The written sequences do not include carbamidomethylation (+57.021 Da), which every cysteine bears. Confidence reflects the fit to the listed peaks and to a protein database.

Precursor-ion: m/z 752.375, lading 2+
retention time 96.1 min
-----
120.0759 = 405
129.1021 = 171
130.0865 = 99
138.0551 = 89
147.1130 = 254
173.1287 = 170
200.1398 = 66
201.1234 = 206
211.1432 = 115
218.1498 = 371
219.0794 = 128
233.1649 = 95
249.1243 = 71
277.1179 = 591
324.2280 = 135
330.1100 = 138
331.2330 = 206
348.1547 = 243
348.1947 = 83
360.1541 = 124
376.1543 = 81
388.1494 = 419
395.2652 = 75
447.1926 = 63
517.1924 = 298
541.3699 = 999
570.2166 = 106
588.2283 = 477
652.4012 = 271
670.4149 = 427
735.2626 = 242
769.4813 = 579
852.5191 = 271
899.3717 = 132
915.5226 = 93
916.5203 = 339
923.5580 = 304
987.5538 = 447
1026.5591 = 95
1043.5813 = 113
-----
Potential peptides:
- (pyro)-QEFEAM(ox)VEPLLAK, 99%
PTMs: cyclisation to pyroglutamate on the N-terminus and oxidation on M6; Elemental formula: C68H106N14O22S; Theoretical neutral mass: 1502.7327 Da; Backbone bonds with an ion: 9 of 12; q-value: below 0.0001; Source protein: Heat shock protein Hsp88 (SMACR_01721, A0A8S8ZYJ1); Species: Sordaria macrospora; Observed mass: 1502.735 Da; Residues the ladder does not order: Q1-F3, P9-L10
Fragment annotation:
- y1-H2O, 129.1021
- y1-NH3, 130.0865
- y1, 147.1130
- y2-H2O, 200.1398
- y2-NH3, 201.1234
- internal-PL, 211.1432
- y2, 218.1498
- internal-AM(ox), 219.0794
- internal-EF-CO, 249.1243
- internal-EF, 277.1179
- internal-PLL, 324.2280
- y3, 331.2330
- internal-FEA, 348.1547
- a3, 360.1541
- internal-M(ox)VE, 376.1543
- b3, 388.1494
- internal-PLLA, 395.2652
- internal-EAM(ox)V, 447.1926
- b4, 517.1924
- y5, 541.3699
- b5-H2O, 570.2166
- b5, 588.2283
- y6-H2O, 652.4012
- y6, 670.4149
- b6, 735.2626
- y7, 769.4813
- y8-CH4SO, 852.5191
- b8-CH4SO, 899.3717
- y8, 916.5203
- y9-CH4SO, 923.5580
- y9, 987.5538

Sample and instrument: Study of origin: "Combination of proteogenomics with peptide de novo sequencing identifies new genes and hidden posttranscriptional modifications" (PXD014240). Sample: Sordaria macrospora. Conditions of this sample: strain: R19027 (wild type); genotype: wild type; genome: PRJNA391581; material: mycelium; time: 7 days; medium: BMM liquid medium; method: trypsin digestion, pH 8. Protease: trypsin.